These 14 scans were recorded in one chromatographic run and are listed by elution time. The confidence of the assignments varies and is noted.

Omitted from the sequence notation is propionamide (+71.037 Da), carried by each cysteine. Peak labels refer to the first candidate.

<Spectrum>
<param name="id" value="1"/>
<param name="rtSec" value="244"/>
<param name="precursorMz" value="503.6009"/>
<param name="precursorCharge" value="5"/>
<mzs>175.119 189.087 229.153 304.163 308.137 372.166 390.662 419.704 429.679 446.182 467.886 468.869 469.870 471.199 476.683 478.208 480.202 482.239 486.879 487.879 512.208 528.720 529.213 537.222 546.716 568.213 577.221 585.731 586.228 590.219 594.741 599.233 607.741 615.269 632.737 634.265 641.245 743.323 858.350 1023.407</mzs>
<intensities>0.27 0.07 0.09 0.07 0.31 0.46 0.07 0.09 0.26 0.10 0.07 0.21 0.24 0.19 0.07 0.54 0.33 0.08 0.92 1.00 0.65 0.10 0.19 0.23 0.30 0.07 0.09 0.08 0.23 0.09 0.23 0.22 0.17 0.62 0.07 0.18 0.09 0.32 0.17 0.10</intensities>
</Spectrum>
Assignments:
- y1 +R, 175.119
- y2 +E, 304.163
- y3 +C, 478.208
- y4 +H, 615.269
- y4(2+), 308.137
- y6 +GA, 743.323
- y6(2+), 372.166
- y7 +D, 858.350
- y7(2+), 429.679
- y8(2+) +T, 480.202
- y9(2+) +N, 537.222
- y10(2+) +D, 594.741
- b2 +ST, 189.087
- b7, 634.265
- b10 +CTN, 1023.407
- b10(2+), 512.208
- b11(2+) +C, 599.233
- y8-18(2+), 471.199
- y9-17(2+), 528.720
- y10-18(2+), 585.731
- y10-17(2+), 586.228
- b9-18(2+), 446.182
- b11-18(2+), 590.219
Candidate sequences:
  STGHGGHCTNCQDNTDGAHCER picked at isotope +1, confident

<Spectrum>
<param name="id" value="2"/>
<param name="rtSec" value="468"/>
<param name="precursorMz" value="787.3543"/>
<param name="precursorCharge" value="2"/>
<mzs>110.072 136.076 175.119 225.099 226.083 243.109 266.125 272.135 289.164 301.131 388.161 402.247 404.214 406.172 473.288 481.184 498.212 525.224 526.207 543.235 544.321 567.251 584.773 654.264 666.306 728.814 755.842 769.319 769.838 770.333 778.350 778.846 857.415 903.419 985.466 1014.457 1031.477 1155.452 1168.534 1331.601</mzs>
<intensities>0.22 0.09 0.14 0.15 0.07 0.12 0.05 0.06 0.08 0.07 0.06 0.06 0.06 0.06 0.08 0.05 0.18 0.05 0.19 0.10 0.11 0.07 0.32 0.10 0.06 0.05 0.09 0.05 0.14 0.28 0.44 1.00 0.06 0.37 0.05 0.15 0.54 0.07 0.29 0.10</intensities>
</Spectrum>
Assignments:
- y1 +R, 175.119
- y2 +N, 289.164
- y3 +I, 402.247
- y4 +A, 473.288
- y5 +A, 544.321
- y8 +DS(fo)E, 903.419
- y9 +Q, 1031.477
- y10 +H, 1168.534
- y10(2+), 584.773
- y11 +Y, 1331.601
- y11(2+), 666.306
- b2 +QN, 243.109
- b3 +Y, 406.172
- b4 +H, 543.235
- y2-17, 272.135
- y9-17, 1014.457
- b2-18, 225.099
- b2-17, 226.083
- b3-18, 388.161
- b4-18, 525.224
- b4-17, 526.207
- b5-17, 654.264
- parent-18(2+), 778.350
- parent-17(2+), 778.846
- int(HQ), 266.125
- int(YH), 301.131
- imm. H, 110.072
- imm. Y, 136.076
Candidate sequences:
  QNYHQDS(fo)EAAINR, probable

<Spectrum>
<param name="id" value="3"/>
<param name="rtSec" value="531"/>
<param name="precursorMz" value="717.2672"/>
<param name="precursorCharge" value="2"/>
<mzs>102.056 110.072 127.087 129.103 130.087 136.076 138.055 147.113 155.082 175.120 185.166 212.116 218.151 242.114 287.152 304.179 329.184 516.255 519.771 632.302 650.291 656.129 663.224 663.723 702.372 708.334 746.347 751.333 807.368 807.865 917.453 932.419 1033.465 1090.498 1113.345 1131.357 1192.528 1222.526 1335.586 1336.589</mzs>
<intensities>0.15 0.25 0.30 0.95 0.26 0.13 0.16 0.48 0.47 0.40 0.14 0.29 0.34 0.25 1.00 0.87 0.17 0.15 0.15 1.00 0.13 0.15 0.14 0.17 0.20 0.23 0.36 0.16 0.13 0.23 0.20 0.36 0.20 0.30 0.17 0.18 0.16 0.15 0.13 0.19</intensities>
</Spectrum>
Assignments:
- y1 +K, 147.113
- y2 +A, 218.151
- b2 +FR, 304.179
- b4 +PD, 516.255
- y1-18, 129.103
- y1-17, 130.087
- y3-18, 329.184
- y9-17, 1113.345
- b2-17, 287.152
- imm. E, 102.056
Candidate sequences:
  FRPDMEEEEAK, carrying an iron(III) ion in place of three protons (+52.911 Da) at an undetermined site, possible

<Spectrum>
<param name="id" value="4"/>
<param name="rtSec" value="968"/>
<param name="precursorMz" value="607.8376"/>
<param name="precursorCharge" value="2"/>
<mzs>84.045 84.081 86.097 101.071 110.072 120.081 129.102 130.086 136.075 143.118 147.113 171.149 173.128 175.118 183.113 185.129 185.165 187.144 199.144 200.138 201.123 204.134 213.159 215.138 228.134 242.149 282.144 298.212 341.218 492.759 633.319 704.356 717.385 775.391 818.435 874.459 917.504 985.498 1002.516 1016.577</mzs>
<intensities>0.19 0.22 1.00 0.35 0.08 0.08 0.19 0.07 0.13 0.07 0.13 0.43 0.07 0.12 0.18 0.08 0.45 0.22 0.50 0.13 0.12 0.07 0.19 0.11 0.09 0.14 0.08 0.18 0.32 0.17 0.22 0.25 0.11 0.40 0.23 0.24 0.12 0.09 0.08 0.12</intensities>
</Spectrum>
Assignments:
- y1 +K, 147.113
- y6, 633.319
- y7 +A, 704.356
- y8 +A, 775.391
- y9 +V, 874.459
- y10 +Q, 1002.516
- b2 +VI, 213.159
- b3 +Q, 341.218
- y1-18, 129.102
- y1-17, 130.086
- y10-17, 985.498
- y10-18(2+), 492.759
- a2, 185.165
- int(QV-28), 200.138
- int(QV), 228.134
- int(IQ), 242.149
- imm. Q-17, 84.045
- imm. K-17, 84.081
- imm. L/I, 86.097
- imm. Q, 101.071
Candidate sequences:
  VIQVAAGSS(fo)NLK, possible
  VIQVAAGS(fo)SNLK, possible
These differ only in where the modification sits.

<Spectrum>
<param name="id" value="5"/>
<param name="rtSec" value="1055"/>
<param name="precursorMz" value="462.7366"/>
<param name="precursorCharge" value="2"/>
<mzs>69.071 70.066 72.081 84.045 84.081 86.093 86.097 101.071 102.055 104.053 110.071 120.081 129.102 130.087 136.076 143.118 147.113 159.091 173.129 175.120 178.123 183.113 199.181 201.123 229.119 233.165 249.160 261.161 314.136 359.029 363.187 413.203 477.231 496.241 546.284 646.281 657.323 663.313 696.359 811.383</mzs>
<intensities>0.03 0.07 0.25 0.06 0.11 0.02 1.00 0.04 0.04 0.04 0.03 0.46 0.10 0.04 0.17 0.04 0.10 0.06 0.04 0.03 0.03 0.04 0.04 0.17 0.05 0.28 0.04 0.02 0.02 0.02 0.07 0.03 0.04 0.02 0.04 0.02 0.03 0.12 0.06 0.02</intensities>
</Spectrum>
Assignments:
- y1 +K, 147.113
- y4 +S(fo)SF, 496.241
- y6 +SL, 696.359
- y7 +D, 811.383
- b2 +ID, 229.119
- y1-18, 129.102
- y1-17, 130.087
- a2, 201.123
- imm. K-17, 84.081
- imm. L/I, 86.097
- imm. F, 120.081
Candidate sequences:
  IDSLS(fo)SFK, unlikely
  IDSLSS(fo)FK, unlikely
  FIWNSEK picked at isotope +1, unlikely

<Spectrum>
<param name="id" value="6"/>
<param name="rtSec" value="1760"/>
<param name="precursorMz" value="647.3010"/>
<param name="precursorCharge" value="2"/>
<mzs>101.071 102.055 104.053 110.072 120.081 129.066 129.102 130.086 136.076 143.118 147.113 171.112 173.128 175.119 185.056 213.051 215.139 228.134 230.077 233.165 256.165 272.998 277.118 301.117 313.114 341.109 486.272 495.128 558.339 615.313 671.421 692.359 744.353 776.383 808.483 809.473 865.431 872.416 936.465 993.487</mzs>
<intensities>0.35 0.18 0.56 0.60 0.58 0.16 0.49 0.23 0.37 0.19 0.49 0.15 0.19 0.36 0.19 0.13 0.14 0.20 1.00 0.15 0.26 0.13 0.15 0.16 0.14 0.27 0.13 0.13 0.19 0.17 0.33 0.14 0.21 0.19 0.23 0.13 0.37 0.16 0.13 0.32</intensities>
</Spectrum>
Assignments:
- y1 +K, 147.113
- y7, 865.431
- y8 +A, 936.465
- y9 +G, 993.487
- b2 +DN, 230.077
- b3 +A, 301.117
- y1-18, 129.102
- y1-17, 130.086
- y6-18, 776.383
- b2-17, 213.051
- b4-17, 341.109
- imm. E, 102.055
- imm. F, 120.081
Candidate sequences:
  DNAGAAT(fo)EEFIK, unlikely

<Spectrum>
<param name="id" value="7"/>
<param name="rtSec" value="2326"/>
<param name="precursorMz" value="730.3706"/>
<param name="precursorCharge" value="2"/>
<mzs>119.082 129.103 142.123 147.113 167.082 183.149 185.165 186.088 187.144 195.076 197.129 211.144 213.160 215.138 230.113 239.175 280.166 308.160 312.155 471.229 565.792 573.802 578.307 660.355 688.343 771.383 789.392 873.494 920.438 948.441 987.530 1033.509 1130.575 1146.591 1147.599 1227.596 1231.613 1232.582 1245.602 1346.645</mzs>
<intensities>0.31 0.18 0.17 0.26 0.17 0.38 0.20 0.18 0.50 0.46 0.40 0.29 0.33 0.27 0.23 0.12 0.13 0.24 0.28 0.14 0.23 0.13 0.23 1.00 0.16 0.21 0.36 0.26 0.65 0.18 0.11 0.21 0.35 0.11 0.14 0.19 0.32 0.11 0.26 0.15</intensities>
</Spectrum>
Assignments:
- y1 +K, 147.113
- y6, 660.355
- y7 +E, 789.392
- y8 +M, 920.438
- y10 +PL, 1130.575
- y10(2+), 565.792
- y11 +S(fo), 1245.602
- y12 +T, 1346.645
- b2 +IT, 215.138
- y1-18, 129.103
- y7-18, 771.383
- y11-18, 1227.596
- b2-18, 197.129
- b3-18, 312.155
- a2, 187.144
- int(PL-28), 183.149
- int(PL), 211.144
- int(PLME), 471.229
Candidate sequences:
  ITS(fo)PLMEPSSIEK, probable

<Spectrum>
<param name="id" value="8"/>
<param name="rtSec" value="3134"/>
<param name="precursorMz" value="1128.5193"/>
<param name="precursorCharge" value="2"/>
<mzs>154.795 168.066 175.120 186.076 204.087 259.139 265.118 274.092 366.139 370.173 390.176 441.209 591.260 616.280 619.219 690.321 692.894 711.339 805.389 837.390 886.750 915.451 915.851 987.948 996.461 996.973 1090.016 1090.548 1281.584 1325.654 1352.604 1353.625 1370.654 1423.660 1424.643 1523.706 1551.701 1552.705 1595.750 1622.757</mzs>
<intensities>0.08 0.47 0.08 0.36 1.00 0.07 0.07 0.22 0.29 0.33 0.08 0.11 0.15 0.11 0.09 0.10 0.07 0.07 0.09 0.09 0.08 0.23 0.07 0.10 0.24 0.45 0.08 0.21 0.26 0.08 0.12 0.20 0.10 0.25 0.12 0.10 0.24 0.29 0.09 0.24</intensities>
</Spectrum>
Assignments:
- y3 +HAY, 390.176
- y5 +SN, 591.260
- y6 +V, 690.321
- y7 +F, 837.390
- y11, 1281.584
- y12 +A, 1352.604
- y13 +A, 1423.660
- y15 +GA, 1551.701
- y16 +A, 1622.757
- y20(2+), 996.461
- b2 +YT, 265.118
- y20-17(2+), 987.948
- b6-18, 616.280
- int(PSGQ), 370.173
- int(PSGQA), 441.209
- y15 13C, 1552.705
Candidate sequences:
  YTPSGQAGAAASES(fo)LFVSNHAY, unlikely
  YTPSGQAGAAAS(fo)ESLFVSNHAY, unlikely
These differ only in where the modification sits.

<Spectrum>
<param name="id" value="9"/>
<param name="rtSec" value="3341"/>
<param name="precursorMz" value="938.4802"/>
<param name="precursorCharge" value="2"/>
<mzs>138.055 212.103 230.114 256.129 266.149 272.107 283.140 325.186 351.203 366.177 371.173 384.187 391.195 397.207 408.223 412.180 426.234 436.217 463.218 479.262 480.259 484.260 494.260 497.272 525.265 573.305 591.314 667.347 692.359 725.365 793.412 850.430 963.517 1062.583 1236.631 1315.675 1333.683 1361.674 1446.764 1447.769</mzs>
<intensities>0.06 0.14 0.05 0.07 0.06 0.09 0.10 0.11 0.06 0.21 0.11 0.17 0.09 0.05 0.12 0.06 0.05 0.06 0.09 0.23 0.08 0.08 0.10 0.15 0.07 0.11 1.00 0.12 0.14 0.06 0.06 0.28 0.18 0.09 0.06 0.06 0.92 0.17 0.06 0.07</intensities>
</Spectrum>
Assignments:
- y3 +SYK, 397.207
- y4 +P, 494.260
- y5 +P, 591.314
- y6 +T, 692.359
- y7 +T, 793.412
- y8 +G, 850.430
- y9 +L, 963.517
- y10 +V, 1062.583
- y11 +C, 1236.631
- y12 +P, 1333.683
- y12(2+), 667.347
- y13 +L, 1446.764
- b3 +GAT, 230.114
- y5-18, 573.305
- y12-18, 1315.675
- b3-18, 212.103
- b4-18, 283.140
- b5-18, 412.180
- b6-18, 525.265
- int(PC), 272.107
- int(PCV), 371.173
- int(LPCV), 484.260
- y13 13C, 1447.769
Candidate sequences:
  GATAT(fo)LPCVLGTTPPSYK, probable

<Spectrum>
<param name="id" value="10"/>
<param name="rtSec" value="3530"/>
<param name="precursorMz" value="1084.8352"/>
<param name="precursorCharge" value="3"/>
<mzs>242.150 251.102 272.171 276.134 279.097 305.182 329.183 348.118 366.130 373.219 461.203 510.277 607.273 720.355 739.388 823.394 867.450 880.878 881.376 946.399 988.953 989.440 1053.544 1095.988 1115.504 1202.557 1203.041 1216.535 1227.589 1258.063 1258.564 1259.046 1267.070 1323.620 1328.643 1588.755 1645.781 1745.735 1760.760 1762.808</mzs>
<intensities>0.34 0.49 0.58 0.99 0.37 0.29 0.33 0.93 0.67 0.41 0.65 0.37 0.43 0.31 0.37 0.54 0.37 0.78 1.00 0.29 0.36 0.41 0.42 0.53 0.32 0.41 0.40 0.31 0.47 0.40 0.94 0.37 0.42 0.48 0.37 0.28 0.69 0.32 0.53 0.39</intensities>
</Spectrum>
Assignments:
- y2 +PR, 272.171
- y3 +T, 373.219
- y4 +H, 510.277
- y6 +TQ, 739.388
- y7 +Q, 867.450
- y9 +SV, 1053.544
- y10 +C, 1227.589
- y11 +T, 1328.643
- y13 +PY, 1588.755
- y14 +G, 1645.781
- y14(2+), 823.394
- y17(2+) +TDD, 988.953
- y19(2+) +DV, 1095.988
- y21(2+) +N(deam)V, 1203.041
- y22(2+) +Q, 1267.070
- y23(2+) +I, 1323.620
- b2 +DY, 279.097
- b3 +S, 366.130
- b5 +LQ, 607.273
- b6 +I, 720.355
- y22-18(2+), 1258.063
- y22-17(2+), 1258.564
- b3-18, 348.118
- b4-18, 461.203
- a2, 251.102
- int(LQ), 242.150
- int(SLQ), 329.183
Candidate sequences:
  DYSLQIQN(deam)VDVTDDGPYTCSVQTQHTPR, probable
  DYSLQIQ(deam)NVDVTDDGPYTCSVQTQHTPR, unlikely
  DYSLQIQNVDVTDDGPYTCSVQTQHTPR picked at isotope +1, unlikely

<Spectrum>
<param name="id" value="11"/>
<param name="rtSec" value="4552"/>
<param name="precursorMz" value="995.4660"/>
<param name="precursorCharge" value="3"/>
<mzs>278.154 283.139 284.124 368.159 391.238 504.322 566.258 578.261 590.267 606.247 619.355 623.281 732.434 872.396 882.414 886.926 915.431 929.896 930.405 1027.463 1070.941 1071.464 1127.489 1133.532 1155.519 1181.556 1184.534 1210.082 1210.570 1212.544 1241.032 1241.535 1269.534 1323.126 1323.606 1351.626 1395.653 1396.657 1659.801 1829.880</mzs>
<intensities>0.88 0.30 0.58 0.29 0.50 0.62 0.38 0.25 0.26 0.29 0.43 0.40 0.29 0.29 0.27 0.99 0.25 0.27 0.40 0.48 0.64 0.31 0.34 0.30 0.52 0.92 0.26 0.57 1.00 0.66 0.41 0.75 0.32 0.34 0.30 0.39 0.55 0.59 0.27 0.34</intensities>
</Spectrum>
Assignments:
- y2 +MK, 278.154
- y3 +I, 391.238
- y4 +I, 504.322
- y5 +D, 619.355
- y6 +L, 732.434
- y14, 1659.801
- y15(2+) +P(ox), 886.926
- y16 +G, 1829.880
- y16(2+), 915.431
- y21(2+), 1181.556
- y22(2+) +G, 1210.082
- b3 +GPE, 284.124
- b6 +GPQ, 566.258
- b7 +G, 623.281
- b11, 1027.463
- b12 +Q, 1155.519
- b12(2+), 578.261
- b13 +G, 1212.544
- b24(2+), 1241.032
- b7-17, 606.247
- b10-18, 872.396
- int(GPQ), 283.139
- int(PP(ox)GHQG), 590.267
- b24(2+) 13C, 1241.535
Candidate sequences:
  GPEGPQGPP(ox)GHQGP(ox)P(ox)GPDECEILDIIMK, unlikely

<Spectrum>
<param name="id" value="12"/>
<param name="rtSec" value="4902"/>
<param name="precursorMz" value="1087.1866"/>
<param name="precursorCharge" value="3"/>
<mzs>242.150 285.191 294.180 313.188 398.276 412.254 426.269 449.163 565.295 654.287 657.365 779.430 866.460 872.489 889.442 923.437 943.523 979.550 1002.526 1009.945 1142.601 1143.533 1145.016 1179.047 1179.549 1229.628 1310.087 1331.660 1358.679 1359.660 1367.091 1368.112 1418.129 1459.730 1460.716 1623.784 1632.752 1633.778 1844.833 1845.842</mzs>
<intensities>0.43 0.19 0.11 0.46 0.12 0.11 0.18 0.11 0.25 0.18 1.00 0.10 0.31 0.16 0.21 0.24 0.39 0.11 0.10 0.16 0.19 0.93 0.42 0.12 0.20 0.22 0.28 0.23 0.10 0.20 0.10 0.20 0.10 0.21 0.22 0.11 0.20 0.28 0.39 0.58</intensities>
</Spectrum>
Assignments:
- y6, 657.365
- y8 +SK, 872.489
- y9 +A, 943.523
- y12 +SWD, 1331.660
- y14 +WD, 1632.752
- y16 +PD, 1844.833
- y17(2+) +C, 1009.945
- y20(2+) +PGL, 1143.533
- y21(2+) +A, 1179.047
- y24(2+) +DSC, 1367.091
- b3 +ALG, 242.150
- b4 +A, 313.188
- b5 +L, 426.269
- a4, 285.191
- a5, 398.276
- int(SKPV), 412.254
- int(PGLCPD), 654.287
- y21(2+) 13C, 1179.549
- y16 13C, 1845.842
Candidate sequences:
  ALGALVDSCAPGLCPDWDSWDASKPVTNAR picked at isotope +2, probable

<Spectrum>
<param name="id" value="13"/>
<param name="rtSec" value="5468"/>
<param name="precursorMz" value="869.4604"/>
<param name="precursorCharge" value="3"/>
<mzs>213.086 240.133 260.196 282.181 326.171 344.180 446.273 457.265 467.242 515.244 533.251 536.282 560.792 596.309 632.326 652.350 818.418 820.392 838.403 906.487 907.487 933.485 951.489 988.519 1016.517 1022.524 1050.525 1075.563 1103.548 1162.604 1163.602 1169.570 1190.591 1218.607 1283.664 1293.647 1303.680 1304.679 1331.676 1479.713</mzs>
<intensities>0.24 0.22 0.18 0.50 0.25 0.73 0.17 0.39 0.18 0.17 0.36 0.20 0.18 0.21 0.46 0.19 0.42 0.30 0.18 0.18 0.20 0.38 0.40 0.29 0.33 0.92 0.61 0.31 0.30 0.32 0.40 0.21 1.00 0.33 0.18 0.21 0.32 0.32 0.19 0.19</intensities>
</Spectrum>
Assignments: none made
Candidate sequences: unassigned

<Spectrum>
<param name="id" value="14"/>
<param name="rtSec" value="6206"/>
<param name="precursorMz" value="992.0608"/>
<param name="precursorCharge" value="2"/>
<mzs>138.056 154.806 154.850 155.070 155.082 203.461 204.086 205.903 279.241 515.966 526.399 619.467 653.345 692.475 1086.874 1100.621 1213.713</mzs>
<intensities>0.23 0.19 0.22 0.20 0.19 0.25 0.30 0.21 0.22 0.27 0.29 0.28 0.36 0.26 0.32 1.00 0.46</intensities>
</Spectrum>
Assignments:
- y11, 1100.621
- y12 +L, 1213.713
Candidate sequences:
  WVWALLLLAALGSGRAER picked at isotope +1, possible

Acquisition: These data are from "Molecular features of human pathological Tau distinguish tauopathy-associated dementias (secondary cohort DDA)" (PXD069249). The sample was obtained from Homo sapiens. Sample details: material: brain tissue, Brodmann area 39; extract: sarkosyl-insoluble fraction; clinical group: progressive supranuclear palsy. The proteins underwent trypsin digestion. Run on Q Exactive HF, fragmented with HCD.